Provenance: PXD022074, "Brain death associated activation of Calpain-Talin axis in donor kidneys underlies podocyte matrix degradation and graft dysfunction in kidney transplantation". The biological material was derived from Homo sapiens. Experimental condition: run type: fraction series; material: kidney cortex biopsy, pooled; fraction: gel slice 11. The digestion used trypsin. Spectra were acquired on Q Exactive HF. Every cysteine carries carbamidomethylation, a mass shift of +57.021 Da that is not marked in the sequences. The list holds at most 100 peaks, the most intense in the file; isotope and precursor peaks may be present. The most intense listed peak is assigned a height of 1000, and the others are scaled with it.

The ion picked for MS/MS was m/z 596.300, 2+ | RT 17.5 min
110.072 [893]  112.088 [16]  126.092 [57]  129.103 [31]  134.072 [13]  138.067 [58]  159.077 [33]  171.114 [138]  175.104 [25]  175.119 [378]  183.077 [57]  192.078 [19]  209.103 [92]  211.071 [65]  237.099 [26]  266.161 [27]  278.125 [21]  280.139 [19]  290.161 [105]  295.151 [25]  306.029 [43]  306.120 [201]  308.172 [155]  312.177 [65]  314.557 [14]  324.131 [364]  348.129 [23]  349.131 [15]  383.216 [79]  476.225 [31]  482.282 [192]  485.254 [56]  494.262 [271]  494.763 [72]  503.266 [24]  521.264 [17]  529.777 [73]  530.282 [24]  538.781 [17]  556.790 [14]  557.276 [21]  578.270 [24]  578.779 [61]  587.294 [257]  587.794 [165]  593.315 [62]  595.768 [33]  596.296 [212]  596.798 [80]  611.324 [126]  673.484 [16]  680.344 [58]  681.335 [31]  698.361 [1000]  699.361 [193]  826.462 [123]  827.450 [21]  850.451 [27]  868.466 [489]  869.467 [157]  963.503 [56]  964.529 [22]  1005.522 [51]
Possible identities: {"DAHK[Acetyl]SEVAHR": 0.90}
Calculated monoisotopic mass: 1190.5792 Da; Intensity explained: 86%; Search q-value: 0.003; Species: Homo sapiens; Order not fixed by the main ion series: none
Fragment matches: y6 = 698.36 | imm. H = 110.07 | y7 = 868.47 | y1 = 175.12 | b3 = 324.13 | y8-H2O²⁺ = 494.26 | precursor-H2O²⁺ = 587.29 | precursor²⁺ = 596.30 | b3-H2O = 306.12 | y6 13C = 699.36 | y4 = 482.28 | precursor-H2O²⁺ 13C = 587.79 | y7 13C = 869.47 | HK[Acetyl] internal = 308.17 | VA internal = 171.11 | y5 = 611.32 | AH internal = 209.10 | precursor²⁺ 13C = 596.80 | y3 = 383.22 | y9-H2O²⁺ = 529.78 | y8-H2O²⁺ 13C = 494.76 | y2 = 312.18 | y5-H2O = 593.32 | y6-H2O = 680.34 | imm. K(ac)-NH3 = 126.09 | y8 = 1005.52 | a2 = 159.08 | y6-NH3 = 681.34 | b4-H2O = 476.23 | y7-H2O = 850.45 | y2-NH3 = 295.15 | y9-H2O²⁺ 13C = 530.28 | y8²⁺ = 503.27 | y9²⁺ = 538.78 | imm. R-NH3 = 112.09